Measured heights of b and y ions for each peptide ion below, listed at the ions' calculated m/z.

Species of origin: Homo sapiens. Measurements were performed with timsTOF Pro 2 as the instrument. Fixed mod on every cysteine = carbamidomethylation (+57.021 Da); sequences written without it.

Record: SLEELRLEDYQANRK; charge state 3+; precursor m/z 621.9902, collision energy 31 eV
[330.17,0.34] b3+
[390.21,0.28] y6++
[417.26,0.32] y3+
[447.73,0.41] y7++
[459.21,0.34] b4+
[485.76,0.46] b8++
[488.29,0.27] y4+
[616.35,0.63] y5+
[646.84,0.46] y10++
[703.38,0.28] y11++
[728.39,0.25] b6+
[767.90,0.51] y12++
[779.42,0.21] y6+
[832.42,1.00] y13++
[888.97,0.39] y14++
[894.44,0.12] y7+
[970.52,0.26] b8+
[1085.55,0.48] b9+
[1248.61,0.25] b10+

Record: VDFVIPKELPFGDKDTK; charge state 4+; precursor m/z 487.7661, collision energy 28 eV
[362.17,0.41] b3+
[454.23,1.00] y8++
[461.24,0.90] b4+
[510.77,0.44] y9++
[575.29,0.53] y10++
[663.33,0.44] y6+
[687.87,0.75] y12++
[810.40,0.17] y7+
[907.45,0.73] y8+
[1020.54,0.30] y9+
[1149.58,0.14] y10+

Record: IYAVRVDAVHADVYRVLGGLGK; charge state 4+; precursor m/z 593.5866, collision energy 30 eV
[277.15,0.10] b2+
[348.19,0.27] b3+
[351.72,0.41] b6++
[374.24,0.24] y4+
[431.26,0.50] y5+
[444.75,0.27] b8++
[447.26,0.29] b4+
[481.79,0.35] y9++
[494.28,0.48] b9++
[531.33,0.64] y10++
[544.35,0.35] y6+
[562.81,0.57] b10++
[588.84,0.78] y11++
[598.33,0.44] b11++
[603.36,0.26] b5+
[624.36,0.91] y12++
[643.41,0.26] y7+
[655.85,0.41] b12++
[692.89,0.90] y13++
[702.43,0.14] b6+
[705.38,0.50] b13++
[742.42,0.53] y14++
[777.94,0.54] y15++
[786.91,0.28] b14++
[799.51,0.09] y8+
[817.46,0.61] b7+
[835.45,0.33] y16++
[884.99,0.31] y17++
[888.49,1.00] b8+
[914.50,0.36] b16++
[962.58,0.35] y9+
[987.56,0.71] b9+
[1028.06,0.67] b19++
[1061.65,0.32] y10+
[1176.67,0.37] y11+
[1247.71,0.38] y12+

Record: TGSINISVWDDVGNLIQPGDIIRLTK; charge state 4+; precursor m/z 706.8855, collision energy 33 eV
[517.35,0.52] y4+
[570.84,0.44] y10++
[586.32,0.50] b6+
[627.38,0.48] y11++
[673.35,0.44] b7+
[683.92,0.77] y12++
[740.95,1.00] y13++
[743.51,0.51] y6+
[769.46,0.71] y14++
[772.42,0.58] b8+
[876.50,0.83] y16++
[915.56,0.42] y8+
[934.02,0.58] y17++
[958.50,0.19] b9+
[1012.61,0.17] y9+
[1027.06,0.75] y18++
[1140.67,0.38] y10+
[1188.55,0.36] b11+
[1287.62,0.42] b12+
[1344.64,0.16] b13+